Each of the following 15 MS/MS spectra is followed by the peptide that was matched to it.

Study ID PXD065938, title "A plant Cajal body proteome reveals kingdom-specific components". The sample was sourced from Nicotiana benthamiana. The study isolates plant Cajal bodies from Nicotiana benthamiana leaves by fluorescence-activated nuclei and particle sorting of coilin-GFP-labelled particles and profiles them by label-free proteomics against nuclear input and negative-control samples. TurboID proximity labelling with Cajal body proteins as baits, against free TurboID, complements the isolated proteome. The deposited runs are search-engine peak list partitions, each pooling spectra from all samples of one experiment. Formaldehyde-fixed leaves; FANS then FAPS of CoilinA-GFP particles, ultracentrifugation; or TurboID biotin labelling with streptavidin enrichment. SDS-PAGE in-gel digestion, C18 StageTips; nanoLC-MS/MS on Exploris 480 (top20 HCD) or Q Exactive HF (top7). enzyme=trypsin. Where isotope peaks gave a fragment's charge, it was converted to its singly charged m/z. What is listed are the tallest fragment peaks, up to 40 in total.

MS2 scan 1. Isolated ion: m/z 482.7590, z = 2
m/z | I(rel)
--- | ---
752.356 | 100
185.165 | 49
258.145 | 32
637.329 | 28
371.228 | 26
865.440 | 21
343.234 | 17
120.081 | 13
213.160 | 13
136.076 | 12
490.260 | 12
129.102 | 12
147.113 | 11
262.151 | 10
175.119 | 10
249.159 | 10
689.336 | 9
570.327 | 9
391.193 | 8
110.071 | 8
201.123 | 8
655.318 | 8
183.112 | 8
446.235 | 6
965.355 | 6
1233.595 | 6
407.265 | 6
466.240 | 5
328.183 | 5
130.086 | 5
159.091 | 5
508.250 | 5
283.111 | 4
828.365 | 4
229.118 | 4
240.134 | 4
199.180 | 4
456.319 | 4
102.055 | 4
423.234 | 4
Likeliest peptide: VLDFVESR
Match confidence: 0.99
Could also be: none
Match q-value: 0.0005
Explained peaks:
102.055: Imm-E
120.081: Imm-F
175.119: y(1)
185.165: a(2)
201.123: internal LD-CO
213.160: b(2)
229.118: internal LD
262.151: y(2)
328.183: b(3)
391.193: y(3)
490.260: y(4)
637.329: y(5)
752.356: y(6)
865.440: y(7)

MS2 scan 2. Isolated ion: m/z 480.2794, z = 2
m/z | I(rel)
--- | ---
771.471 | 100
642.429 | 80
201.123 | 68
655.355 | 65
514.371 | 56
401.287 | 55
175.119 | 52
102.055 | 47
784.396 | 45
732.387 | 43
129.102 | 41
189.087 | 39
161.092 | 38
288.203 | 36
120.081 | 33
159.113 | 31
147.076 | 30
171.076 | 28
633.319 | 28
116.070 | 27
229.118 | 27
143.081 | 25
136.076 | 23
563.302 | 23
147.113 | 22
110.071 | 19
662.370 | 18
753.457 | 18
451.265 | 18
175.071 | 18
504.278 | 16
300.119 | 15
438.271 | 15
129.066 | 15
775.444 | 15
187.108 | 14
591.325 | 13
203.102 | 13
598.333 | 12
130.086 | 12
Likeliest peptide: STEQILLR
Match confidence: 0.99
Could also be: none
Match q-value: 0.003
Explained peaks:
102.055: Imm-E
161.092: a(2)
171.076: b(2)-H2O
175.119: y(1)
189.087: b(2)
288.203: y(2)
300.119: b(3)-H2O
401.287: y(3)
514.371: y(4)
642.429: y(5)
753.457: y(6)-H2O
771.471: y(6)

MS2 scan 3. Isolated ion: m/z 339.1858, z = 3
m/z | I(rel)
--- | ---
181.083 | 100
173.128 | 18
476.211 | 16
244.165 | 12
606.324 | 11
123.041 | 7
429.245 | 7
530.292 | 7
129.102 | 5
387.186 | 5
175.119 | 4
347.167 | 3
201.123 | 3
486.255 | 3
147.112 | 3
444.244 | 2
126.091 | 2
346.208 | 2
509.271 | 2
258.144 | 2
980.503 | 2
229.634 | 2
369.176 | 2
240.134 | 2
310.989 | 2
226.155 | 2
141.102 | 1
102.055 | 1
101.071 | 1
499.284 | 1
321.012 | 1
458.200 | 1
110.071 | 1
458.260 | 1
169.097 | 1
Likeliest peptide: KEEVTGQPK
Match confidence: 0.99
Could also be: none
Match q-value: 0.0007
Explained peaks:
101.071: Imm-Q
102.055: Imm-E
129.102: y(1)-H2O
147.112: y(1)
226.155: y(2)-H2O
240.134: b(2)-H2O
244.165: y(2)
258.144: b(2)
369.176: b(3)-H2O
387.186: b(3)
429.245: y(4)
458.260: a(4)
486.255: b(4)
530.292: y(5)

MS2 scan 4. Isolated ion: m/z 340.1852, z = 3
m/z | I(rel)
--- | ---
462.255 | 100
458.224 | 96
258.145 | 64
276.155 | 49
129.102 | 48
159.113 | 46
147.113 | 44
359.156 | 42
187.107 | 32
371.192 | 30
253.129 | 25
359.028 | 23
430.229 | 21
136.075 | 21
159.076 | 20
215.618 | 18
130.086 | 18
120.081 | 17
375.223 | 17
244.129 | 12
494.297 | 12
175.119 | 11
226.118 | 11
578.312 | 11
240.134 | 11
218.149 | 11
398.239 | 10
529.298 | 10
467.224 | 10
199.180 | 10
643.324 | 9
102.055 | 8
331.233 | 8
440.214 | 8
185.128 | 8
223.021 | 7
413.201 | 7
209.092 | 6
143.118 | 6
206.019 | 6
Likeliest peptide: DKDVVSVEK
Match confidence: 0.99
Could also be: none
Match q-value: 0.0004
Explained peaks:
102.055: Imm-E
129.102: y(1)-H2O
130.086: y(1)-NH3
147.113: y(1)
159.113: internal VS-CO
187.107: internal VS
226.118: b(2)-H2O
244.129: b(2)
258.145: y(2)-H2O
276.155: y(2)
359.156: b(3)
375.223: y(3)
430.229: a(4)
440.214: b(4)-H2O
458.224: b(4)
462.255: y(4)

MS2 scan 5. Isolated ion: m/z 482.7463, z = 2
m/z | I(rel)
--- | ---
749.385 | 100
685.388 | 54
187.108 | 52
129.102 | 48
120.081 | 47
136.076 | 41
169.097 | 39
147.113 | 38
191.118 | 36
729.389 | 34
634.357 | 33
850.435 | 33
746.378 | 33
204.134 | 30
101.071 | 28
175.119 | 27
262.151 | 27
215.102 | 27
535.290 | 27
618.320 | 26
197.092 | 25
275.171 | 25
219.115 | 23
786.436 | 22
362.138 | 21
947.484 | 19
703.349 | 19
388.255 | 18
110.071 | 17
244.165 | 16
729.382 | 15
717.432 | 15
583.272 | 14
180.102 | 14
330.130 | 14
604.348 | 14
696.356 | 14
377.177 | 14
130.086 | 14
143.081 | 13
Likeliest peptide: AFQQLDSR
Match confidence: 0.99
Could also be: none
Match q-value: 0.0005
Explained peaks:
101.071: Imm-Q
120.081: Imm-F
175.119: y(1)
191.118: a(2)
219.115: b(2)
262.151: y(2)
377.177: y(3)
618.320: y(5)
746.378: y(6)

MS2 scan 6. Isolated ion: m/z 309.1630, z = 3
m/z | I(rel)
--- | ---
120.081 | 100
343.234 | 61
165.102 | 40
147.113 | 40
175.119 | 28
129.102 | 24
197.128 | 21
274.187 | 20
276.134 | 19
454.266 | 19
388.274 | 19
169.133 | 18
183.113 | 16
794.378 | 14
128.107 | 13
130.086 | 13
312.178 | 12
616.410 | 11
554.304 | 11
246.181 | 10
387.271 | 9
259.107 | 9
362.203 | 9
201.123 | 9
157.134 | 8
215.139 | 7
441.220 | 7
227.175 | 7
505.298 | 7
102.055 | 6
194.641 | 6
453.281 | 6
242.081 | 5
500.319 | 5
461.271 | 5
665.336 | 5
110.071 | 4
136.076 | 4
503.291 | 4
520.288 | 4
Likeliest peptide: IEELEHR
Match confidence: 0.90
Could also be: none
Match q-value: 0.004
Explained peaks:
102.055: Imm-E
110.071: Imm-H
175.119: y(1)
215.139: a(2)
312.178: y(2)
441.220: y(3)
554.304: y(4)
665.336: y(5)-H2O
794.378: y(6)-H2O

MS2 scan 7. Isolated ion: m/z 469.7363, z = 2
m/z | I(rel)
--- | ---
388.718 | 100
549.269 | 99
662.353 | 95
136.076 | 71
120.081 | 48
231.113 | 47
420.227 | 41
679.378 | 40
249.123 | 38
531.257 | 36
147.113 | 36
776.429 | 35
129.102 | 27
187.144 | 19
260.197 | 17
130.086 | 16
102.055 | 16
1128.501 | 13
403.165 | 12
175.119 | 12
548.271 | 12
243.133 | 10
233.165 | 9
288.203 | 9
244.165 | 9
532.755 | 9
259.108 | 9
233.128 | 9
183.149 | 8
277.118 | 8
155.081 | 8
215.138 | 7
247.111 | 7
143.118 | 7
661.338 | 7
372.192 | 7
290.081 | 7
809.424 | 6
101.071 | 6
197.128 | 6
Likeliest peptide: EFIEC[Carbamidomethyl]LK
Match confidence: 0.99
Could also be: none
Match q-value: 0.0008
Explained peaks:
102.055: a(1)
120.081: Imm-F
129.102: y(1)-H2O
130.086: y(1)-NH3
147.113: y(1)
215.138: internal IE-CO
243.133: internal IE
249.123: a(2)
259.108: b(2)-H2O
260.197: y(2)
277.118: b(2)
290.081: internal EC[Carbamidomethyl]
372.192: b(3)-H2O
403.165: internal IEC[Carbamidomethyl]
420.227: y(3)
531.257: y(4)-H2O
549.269: y(4)
662.353: y(5)
809.424: y(6)

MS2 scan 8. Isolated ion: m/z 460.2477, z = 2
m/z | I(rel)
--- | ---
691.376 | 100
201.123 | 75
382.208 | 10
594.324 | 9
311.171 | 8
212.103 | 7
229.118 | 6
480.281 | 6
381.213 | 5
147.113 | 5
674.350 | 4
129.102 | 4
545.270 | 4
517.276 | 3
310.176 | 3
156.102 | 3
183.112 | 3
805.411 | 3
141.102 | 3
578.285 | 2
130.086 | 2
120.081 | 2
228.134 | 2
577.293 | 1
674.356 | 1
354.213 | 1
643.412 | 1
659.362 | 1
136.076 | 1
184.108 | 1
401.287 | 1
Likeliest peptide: DIPNVAYK
Match confidence: 0.99
Could also be: none
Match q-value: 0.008
Explained peaks:
129.102: y(1)-H2O
130.086: y(1)-NH3
136.076: Imm-Y
147.113: y(1)
184.108: internal PN-CO
201.123: a(2)
212.103: internal PN
229.118: b(2)
310.176: y(2)
311.171: internal PNV
381.213: y(3)
382.208: internal PNVA
480.281: y(4)
545.270: internal PNVAY
577.293: y(5)-NH3
594.324: y(5)
674.350: y(6)-NH3
691.376: y(6)

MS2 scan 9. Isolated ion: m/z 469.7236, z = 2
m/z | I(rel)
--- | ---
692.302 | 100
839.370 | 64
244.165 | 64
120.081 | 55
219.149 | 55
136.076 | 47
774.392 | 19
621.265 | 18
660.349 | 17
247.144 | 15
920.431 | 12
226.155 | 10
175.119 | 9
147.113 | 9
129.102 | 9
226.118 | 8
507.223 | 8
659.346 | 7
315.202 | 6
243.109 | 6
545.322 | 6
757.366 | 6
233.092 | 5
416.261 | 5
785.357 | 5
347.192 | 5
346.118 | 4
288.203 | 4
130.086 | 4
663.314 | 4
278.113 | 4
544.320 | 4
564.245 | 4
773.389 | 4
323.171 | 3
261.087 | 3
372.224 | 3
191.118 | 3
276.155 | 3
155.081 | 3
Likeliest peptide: VFANC[Carbamidomethyl]AEK
Match confidence: 0.99
Could also be: none
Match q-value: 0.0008
Explained peaks:
120.081: Imm-F
129.102: y(1)-H2O
130.086: y(1)-NH3
147.113: y(1)
219.149: a(2)
247.144: b(2)
276.155: y(2)
346.118: internal ANC[Carbamidomethyl]
347.192: y(3)
507.223: y(4)
621.265: y(5)
692.302: y(6)
839.370: y(7)

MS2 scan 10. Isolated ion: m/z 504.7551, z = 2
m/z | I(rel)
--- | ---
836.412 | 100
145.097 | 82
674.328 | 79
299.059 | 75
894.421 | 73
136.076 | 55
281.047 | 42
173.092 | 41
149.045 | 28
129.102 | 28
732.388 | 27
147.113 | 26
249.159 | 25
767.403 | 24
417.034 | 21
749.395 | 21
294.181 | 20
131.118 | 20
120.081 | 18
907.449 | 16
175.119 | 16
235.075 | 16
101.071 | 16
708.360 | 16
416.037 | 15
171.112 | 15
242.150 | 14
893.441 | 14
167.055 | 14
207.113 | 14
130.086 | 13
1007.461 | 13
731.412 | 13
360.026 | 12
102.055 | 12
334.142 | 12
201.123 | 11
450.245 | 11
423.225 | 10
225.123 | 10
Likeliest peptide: TAGENIEFK
Match confidence: 0.99
Could also be: none
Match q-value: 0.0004
Protein: Signal recognition particle 14 kDa protein (LOC104248276, A0A1U7YI54)
Explained peaks:
102.055: Imm-E
120.081: Imm-F
129.102: y(1)-H2O
130.086: y(1)-NH3
145.097: a(2)
147.113: y(1)
173.092: b(2)
294.181: y(2)
423.225: y(3)
836.412: y(7)
907.449: y(8)

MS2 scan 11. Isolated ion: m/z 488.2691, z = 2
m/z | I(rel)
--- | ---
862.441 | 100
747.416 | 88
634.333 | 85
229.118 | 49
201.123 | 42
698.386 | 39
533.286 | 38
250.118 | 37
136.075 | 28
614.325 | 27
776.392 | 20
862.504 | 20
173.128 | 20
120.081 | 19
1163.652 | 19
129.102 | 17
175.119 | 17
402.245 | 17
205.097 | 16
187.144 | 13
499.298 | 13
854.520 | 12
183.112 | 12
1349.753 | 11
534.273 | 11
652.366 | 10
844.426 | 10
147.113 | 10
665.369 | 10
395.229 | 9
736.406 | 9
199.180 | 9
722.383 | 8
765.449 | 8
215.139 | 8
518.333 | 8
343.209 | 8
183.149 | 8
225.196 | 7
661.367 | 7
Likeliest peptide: IDLTMLNR
Match confidence: 0.99
Could also be: none
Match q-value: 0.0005
Explained peaks:
175.119: y(1)
187.144: internal LT-CO
201.123: a(2)
215.139: internal LT
229.118: b(2)
402.245: y(3)
533.286: y(4)
634.333: y(5)
747.416: y(6)
844.426: y(7)-H2O
862.441: y(7)

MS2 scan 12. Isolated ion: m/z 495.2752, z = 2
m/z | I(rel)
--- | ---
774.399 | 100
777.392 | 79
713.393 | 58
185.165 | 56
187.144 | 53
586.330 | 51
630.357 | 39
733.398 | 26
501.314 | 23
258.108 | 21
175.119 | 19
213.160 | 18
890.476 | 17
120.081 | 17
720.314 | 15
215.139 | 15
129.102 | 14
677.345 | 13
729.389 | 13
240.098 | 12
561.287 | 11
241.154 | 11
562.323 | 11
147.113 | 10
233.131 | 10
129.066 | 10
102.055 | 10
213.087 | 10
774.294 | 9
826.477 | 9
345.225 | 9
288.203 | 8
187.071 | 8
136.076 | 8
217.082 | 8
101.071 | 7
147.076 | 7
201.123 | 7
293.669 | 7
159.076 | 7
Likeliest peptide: VIM[Oxidation]EGVLGR
Match confidence: 0.99
Could also be: none
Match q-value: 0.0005
Explained peaks:
102.055: Imm-E
175.119: y(1)
185.165: a(2)
213.160: b(2)
345.225: y(3)
501.314: y(5)
630.357: y(6)
713.393: y(7)-CH4SO
777.392: y(7)
826.477: y(8)-CH4SO
890.476: y(8)

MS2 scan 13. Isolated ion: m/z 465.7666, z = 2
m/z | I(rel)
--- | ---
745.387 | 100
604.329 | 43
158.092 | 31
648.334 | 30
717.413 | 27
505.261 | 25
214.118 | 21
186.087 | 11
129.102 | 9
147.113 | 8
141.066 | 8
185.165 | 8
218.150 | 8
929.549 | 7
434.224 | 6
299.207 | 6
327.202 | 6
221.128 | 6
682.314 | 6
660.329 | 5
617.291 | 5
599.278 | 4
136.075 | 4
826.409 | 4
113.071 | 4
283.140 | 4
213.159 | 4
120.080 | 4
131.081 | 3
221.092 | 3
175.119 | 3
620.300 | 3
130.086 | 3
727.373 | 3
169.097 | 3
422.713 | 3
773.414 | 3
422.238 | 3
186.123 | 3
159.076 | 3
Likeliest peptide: GGVIVASEAK
Match confidence: 0.99
Could also be: none
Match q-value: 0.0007
Explained peaks:
129.102: y(1)-H2O
130.086: y(1)-NH3
147.113: y(1)
186.123: a(3)
214.118: b(3)
218.150: y(2)
299.207: a(4)
327.202: b(4)
434.224: y(4)
505.261: y(5)
604.329: y(6)
717.413: y(7)

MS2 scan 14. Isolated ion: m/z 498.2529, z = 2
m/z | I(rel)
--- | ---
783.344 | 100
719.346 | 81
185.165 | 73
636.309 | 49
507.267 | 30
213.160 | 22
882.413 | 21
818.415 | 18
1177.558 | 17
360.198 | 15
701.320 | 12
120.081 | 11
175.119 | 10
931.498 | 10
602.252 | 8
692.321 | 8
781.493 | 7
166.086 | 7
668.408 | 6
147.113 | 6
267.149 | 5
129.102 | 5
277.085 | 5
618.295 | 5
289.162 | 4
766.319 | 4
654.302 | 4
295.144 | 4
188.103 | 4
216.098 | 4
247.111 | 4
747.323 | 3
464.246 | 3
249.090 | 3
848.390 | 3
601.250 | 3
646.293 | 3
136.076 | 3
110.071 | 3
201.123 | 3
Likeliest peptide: LVM[Oxidation]EFANR
Match confidence: 0.99
Could also be: none
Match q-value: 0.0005
Explained peaks:
120.081: Imm-F
175.119: y(1)
185.165: a(2)
213.160: b(2)
247.111: internal VM[Oxidation]
249.090: internal M[Oxidation]E-CO
277.085: internal M[Oxidation]E
289.162: y(2)
360.198: b(3)
507.267: y(4)
618.295: b(5)-H2O
636.309: b(5)
719.346: y(6)-CH4SO
766.319: y(6)-NH3
783.344: y(6)
818.415: y(7)-CH4SO
882.413: y(7)

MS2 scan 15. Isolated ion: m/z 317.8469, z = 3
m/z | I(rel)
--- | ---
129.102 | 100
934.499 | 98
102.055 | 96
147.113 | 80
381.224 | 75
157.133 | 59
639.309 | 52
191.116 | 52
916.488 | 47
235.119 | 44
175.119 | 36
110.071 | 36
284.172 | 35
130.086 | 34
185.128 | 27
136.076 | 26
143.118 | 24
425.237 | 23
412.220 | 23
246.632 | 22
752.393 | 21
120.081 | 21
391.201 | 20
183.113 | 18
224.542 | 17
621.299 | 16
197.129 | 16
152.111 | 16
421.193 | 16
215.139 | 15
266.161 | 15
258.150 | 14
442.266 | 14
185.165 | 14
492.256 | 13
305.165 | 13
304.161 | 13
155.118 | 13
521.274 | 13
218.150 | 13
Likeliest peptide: KALEEPHK
Match confidence: 0.99
Could also be: none
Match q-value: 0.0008
Protein: UBP1-associated protein 2B-like (LOC104223859, A0A1U7W8Y9)
Explained peaks:
102.055: Imm-E
110.071: Imm-H
129.102: y(1)-H2O
130.086: y(1)-NH3
147.113: y(1)
183.113: b(2)-NH3
191.116: y(3)++
246.632: y(4)-H2O++
266.161: y(2)-H2O
284.172: y(2)
381.224: y(3)
412.220: y(7)++
425.237: b(4)-NH3
442.266: b(4)
492.256: y(4)-H2O
621.299: y(5)-H2O
639.309: y(5)
752.393: y(6)